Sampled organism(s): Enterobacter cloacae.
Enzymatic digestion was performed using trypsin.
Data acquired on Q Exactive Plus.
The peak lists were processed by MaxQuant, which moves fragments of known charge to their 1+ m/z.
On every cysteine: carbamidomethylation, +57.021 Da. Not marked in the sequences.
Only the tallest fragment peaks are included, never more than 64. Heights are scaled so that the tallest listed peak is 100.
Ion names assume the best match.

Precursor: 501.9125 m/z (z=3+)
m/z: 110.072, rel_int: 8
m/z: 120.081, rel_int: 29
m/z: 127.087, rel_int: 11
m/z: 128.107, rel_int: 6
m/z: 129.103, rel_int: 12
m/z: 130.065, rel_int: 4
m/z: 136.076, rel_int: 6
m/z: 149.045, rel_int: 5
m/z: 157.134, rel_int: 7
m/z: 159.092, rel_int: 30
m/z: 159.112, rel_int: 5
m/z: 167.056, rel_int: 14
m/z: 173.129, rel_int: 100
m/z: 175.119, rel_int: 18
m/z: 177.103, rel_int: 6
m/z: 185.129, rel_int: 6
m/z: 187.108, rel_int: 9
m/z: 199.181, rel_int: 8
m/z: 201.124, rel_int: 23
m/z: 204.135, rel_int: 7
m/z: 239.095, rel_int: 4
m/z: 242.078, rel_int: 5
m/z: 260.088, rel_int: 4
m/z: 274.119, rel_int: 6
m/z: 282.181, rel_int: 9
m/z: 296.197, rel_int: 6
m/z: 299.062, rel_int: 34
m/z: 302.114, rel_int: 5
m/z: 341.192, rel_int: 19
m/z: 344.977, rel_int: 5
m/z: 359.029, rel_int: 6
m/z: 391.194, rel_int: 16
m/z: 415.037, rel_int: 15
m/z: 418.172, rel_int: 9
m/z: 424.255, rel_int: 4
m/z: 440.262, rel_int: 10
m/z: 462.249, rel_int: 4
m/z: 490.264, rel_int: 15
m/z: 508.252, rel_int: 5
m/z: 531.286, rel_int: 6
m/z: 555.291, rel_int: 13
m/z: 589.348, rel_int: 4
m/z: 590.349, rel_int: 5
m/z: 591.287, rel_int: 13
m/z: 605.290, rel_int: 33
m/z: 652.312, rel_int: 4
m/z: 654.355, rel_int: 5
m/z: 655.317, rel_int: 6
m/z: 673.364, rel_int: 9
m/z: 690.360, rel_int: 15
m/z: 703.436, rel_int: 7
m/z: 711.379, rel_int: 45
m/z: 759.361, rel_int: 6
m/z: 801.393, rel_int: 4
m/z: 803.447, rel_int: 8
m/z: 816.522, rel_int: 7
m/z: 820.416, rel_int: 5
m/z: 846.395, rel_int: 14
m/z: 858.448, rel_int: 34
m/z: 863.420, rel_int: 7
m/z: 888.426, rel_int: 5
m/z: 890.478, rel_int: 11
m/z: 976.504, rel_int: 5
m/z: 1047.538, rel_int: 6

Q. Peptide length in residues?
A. 14 residues long.

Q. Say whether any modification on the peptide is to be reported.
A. None.

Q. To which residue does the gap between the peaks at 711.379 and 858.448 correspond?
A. The match is phenylalanine (F): gap 147.069, residue mass 147.068.

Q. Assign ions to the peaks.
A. 204.135: y2 | 341.192: y3 | 440.262: y4 | 555.291: y5 | 654.355: y6 | 711.379: y7 | 858.448: y8 | 652.312: y12²⁺ | 201.124: b2 | 129.103: y1-H2O | 187.108: y2-NH3 | 173.129: a2 | 242.078: internal-GSD-H2O | 260.088: internal-GSD | 274.119: internal-DW-CO | 302.114: internal-DW | 110.072: imm. H | 120.081: imm. F | 159.092: imm. W

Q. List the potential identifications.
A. {"SIGSDWFGVDVHGK": "99%"}